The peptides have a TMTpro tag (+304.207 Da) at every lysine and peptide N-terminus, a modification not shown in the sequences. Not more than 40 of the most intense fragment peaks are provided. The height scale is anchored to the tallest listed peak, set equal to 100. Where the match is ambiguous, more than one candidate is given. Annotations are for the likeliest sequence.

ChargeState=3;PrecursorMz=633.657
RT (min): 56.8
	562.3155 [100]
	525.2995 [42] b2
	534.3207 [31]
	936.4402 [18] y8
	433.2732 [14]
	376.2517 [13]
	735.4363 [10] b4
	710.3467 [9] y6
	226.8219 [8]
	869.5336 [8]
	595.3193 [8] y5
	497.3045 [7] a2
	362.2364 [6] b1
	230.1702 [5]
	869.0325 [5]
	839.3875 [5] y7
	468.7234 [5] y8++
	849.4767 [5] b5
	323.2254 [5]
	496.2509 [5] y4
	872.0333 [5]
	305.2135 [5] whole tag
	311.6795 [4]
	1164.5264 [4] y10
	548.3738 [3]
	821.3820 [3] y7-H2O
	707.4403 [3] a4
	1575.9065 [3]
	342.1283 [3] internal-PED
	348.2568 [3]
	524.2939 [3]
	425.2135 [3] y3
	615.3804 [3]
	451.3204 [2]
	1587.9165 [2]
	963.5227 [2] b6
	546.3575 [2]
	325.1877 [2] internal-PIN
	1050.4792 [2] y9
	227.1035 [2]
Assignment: GYPINNPEDVAYSR
Confidence: 0.99
Alternative assignments: none
PTMs: only the fixed ones
Calculated monoisotopic mass: 1897.9495 Da
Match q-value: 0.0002

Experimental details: Digestion enzyme: trypsin. Source instrument: Orbitrap Fusion Lumos.